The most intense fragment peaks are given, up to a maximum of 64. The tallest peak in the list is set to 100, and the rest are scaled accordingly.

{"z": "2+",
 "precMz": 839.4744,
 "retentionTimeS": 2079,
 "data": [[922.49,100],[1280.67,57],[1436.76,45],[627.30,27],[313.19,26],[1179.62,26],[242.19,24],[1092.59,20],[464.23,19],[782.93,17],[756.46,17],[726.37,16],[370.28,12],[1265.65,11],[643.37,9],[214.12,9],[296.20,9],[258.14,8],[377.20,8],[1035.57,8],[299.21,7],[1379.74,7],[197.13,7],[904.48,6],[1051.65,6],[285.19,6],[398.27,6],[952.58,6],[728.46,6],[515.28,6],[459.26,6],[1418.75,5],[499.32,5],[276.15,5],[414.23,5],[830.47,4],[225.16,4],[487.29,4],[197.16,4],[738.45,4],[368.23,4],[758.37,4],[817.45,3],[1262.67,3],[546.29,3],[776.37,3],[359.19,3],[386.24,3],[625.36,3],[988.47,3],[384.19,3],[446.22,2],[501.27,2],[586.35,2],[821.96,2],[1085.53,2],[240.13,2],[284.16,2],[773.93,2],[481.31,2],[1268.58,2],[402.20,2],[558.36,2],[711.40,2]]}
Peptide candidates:
1. LKGVTSGIPVVYSTEK (prob. 99%)
Mods: none
Cleavages seen: 13 of 15
Protein match: THIF-type NAD/FAD binding fold domain-containing protein (CTHT_0014830, G0S1U3)
Neutral mass: 1676.934 Da
Labelled peaks:
  197.13 internal PV
  225.16 b2-17
  242.19 b2
  258.14 y2-18
  276.15 y2
  285.19 internal KGV
  296.20 internal PVV
  299.21 b3
  359.19 y3-18
  370.28 a4
  377.20 y3
  386.24 internal KGVT
  398.27 b4
  446.22 y4-18
  459.26 internal PVVY
  464.23 y4
  481.31 b5-18
  499.32 b5
  546.29 internal PVVYS
  558.36 a6
  586.35 b6
  625.36 b7-18
  627.30 y5
  643.37 b7
  726.37 y6
  728.46 a8
  738.45 b8-18
  756.46 b8
  773.93 y15-18^2+
  782.93 y15^2+
  830.47 precursor-18^2+
  904.48 y8-18
  922.49 y8
  952.58 b10
  1035.57 y9
  1051.65 b11
  1092.59 y10
  1179.62 y11
  1262.67 y12-18
  1280.67 y12
  1379.74 y13
  1418.75 y14-18
  1436.76 y14

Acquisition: This one is from Thermochaetoides thermophila. Sample details: material: purified mitochondrial complex I. Proteolysis: trypsin. Mass spectrometer: Orbitrap Fusion Lumos. Fragmentation method: HCD.